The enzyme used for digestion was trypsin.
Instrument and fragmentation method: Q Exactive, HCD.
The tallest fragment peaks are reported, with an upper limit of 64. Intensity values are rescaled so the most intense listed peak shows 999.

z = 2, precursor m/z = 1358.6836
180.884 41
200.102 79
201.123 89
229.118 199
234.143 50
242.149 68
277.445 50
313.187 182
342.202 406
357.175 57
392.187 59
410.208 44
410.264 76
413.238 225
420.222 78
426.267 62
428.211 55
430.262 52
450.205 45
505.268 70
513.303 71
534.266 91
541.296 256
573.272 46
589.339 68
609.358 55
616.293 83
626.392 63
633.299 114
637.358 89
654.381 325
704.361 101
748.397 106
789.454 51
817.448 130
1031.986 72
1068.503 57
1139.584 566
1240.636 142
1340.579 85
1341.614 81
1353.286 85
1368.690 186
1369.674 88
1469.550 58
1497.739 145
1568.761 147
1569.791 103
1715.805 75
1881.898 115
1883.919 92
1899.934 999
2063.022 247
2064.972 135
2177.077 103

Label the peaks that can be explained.
int(AQ) = 200.102, a2 = 201.123, b2 = 229.118, y2 = 234.143, int(QL) = 242.149, int(LAQ) = 313.187, b3 = 342.202, b4 = 413.238, y3 = 420.222, int(LLAQ) = 426.267, a5 = 513.303, y4 = 534.266, b5 = 541.296, b6-NH3 = 637.358, b6 = 654.381, y6 = 748.397, b7 = 817.448, y18^2 = 1031.986, y9 = 1139.584, y10 = 1240.636, y12 = 1368.690, y13 = 1497.739, y14 = 1568.761, y17-H2O = 1881.898, y17 = 1899.934

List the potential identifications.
{"DLLAQLYPSFAEGATPFFTLNWSK": "firm"}

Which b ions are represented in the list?
b2, b3, b4, b5, b6 and b7.

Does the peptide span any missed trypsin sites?
Missed cleavages: none.

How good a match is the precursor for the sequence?
From the calculated m/z, 1358.6865, an error of -2.1 ppm follows.